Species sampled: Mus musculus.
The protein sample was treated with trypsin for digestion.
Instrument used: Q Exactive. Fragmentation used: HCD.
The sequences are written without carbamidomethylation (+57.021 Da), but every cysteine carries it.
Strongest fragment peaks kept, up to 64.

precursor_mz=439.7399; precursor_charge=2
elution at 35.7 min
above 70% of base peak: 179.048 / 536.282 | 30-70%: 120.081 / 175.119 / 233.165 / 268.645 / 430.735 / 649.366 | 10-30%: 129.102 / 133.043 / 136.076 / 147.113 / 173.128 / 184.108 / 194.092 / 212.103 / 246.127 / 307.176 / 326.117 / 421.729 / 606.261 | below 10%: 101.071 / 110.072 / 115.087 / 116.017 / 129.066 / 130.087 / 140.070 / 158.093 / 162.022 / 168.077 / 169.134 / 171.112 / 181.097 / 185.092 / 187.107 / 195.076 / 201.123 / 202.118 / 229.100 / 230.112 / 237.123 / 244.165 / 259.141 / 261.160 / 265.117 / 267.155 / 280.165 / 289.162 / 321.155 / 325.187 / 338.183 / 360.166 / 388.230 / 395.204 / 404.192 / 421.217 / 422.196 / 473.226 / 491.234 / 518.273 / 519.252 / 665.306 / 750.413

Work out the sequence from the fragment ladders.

From precursor m/z 439.7399 and charge 2+, the neutral mass comes to 877.465 Da.

y ions, from the C-terminus, starting at water plus a proton (19.018):
y1 175.119: +156.101 = R
y2 338.183: +163.064 = Y
y4 536.282: +198.099 = tentatively P + T, order unknown
y5 649.366: +113.084 = L/I
y6 750.413: +101.047 = T
How far from the last y ion to MH+? 128.06 = Q

Sequence with mass gaps: QTL[gap 198.099]YR. L = Leu or Ile.

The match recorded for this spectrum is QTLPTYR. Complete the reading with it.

PT weighs 198.100, for the gap of 198.099.
Its calculated mass is 877.466 Da, and the precursor gives 877.465.

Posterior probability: 99%
Peak assignments:
  175.119 y_1
  338.183 y_2
  536.282 y_4
  268.645 y_4(2+)
  649.366 y_5
  325.187 y_5(2+)
  750.413 y_6
  230.112 b_2
  158.093 y_1-NH3
  321.155 y_2-NH3
  421.217 y_3-H2O
  518.273 y_4-H2O
  519.252 y_4-NH3
  212.103 b_2-H2O
  101.071 a_1
  202.118 a_2
  430.735 p-H2O(2+)
  237.123 internal TY-CO
  265.117 internal TY
  136.076 Imm-Y